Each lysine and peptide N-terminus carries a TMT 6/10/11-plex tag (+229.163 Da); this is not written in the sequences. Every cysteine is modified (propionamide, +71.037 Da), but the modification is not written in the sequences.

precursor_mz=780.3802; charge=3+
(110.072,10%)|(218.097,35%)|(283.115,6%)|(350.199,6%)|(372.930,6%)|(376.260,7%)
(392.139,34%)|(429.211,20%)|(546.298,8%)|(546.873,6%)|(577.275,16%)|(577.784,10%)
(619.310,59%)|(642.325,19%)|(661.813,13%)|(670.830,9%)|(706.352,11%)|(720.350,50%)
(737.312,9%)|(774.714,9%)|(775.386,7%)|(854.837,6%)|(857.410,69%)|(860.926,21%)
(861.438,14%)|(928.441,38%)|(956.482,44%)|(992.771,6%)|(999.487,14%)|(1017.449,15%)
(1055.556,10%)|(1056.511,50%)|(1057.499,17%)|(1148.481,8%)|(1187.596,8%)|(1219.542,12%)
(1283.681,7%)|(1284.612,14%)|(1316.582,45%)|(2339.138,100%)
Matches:
1. TCNPPDAGPMVVHCSAGVGR (0.90)
Formula: C94[13C]4H160N29[15N]O30S3
Precursor mass error: +0.2 ppm
Intensity explained: 65%
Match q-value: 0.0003
From protein: Receptor-type tyrosine-protein phosphatase delta (Ptprd, Q64487)
Taxon: Mus musculus
Observed mass: 2338.119 Da
Order taken from the database: T1-N3, P4-D6, P9-M10, S15-R20
Labelled peaks:
2339.138	parent
857.410	y(8)
619.310	b(3)
1056.511	b(8)
720.350	y(7)
956.482	y(9)
928.441	b(6)
860.926	y(17)^2
429.211	y(8)^2
642.325	y(12)^2
999.487	b(7)
1284.612	b(10)
706.352	y(14)^2
1055.556	y(10)
110.072	H immonium
670.830	y(13)^2
774.714	parent-NH3^3
546.298	y(6)

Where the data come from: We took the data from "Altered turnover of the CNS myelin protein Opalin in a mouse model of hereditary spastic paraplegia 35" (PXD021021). Biological source: Mus musculus. The enzyme used for digestion was trypsin. Mass spectrometer: LTQ Orbitrap Velos. Fragment peaks have been charge-reduced to 1+ wherever their charge could be determined.